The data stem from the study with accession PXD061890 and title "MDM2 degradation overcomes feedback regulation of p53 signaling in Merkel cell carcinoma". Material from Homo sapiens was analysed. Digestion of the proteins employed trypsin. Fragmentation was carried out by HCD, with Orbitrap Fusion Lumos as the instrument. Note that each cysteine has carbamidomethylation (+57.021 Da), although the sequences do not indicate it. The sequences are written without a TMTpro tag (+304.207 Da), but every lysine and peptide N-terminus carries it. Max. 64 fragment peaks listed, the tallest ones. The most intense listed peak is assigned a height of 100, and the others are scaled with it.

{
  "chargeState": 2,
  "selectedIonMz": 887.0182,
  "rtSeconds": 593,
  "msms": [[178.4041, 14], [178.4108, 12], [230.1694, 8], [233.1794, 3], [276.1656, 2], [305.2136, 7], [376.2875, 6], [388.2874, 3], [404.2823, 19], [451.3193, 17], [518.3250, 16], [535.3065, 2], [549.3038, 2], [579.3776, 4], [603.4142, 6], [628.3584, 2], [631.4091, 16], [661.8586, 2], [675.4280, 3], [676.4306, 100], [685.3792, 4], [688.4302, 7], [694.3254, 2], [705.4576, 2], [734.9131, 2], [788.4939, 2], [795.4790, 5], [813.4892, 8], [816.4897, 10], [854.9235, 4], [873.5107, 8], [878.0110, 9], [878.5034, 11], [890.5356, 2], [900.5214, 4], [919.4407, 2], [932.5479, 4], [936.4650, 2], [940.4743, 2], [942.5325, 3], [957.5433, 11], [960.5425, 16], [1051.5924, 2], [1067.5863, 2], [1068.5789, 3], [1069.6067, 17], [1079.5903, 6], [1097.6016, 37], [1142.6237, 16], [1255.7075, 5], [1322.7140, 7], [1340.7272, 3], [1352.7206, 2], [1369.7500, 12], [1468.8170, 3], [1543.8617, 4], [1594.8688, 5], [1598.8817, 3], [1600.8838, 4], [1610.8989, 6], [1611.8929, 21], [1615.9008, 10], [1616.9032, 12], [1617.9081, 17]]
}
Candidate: VNIGQGSHPQK
Estimated probability: 99%
Close rivals: none close
Formula: C65[13C]14H131N19[15N]4O22
Theoretical neutral mass: 1772.0190 Da
Mass error: +1.6 ppm
Backbone bonds with an ion: 10 of 10
Taxon: Homo sapiens
Neutral mass: 1772.022 Da
Peaks accounted for:
  305.2136 intact tag
  376.2875 a1
  404.2823 b1
  451.3193 y1
  518.3250 b2
  549.3038 b8 2+
  579.3776 y2
  603.4142 a3
  628.3584 y9 2+
  631.4091 b3
  661.8586 b10 2+
  676.4306 y3
  685.3792 y10 2+
  688.4302 b4
  788.4939 a5
  795.4790 y4-H2O
  813.4892 y4
  816.4897 b5
  873.5107 b6
  878.0110 precursor-H2O 2+
  878.5034 precursor-NH3 2+
  900.5214 y5
  932.5479 a7
  942.5325 b7-H2O
  957.5433 y6
  960.5425 b7
  1067.5863 y7-H2O
  1068.5789 y7-NH3
  1069.6067 a8
  1079.5903 b8-H2O
  1097.6016 b8
  1142.6237 y8
  1255.7075 y9
  1322.7140 b10
  1352.7206 y10-NH3
  1369.7500 y10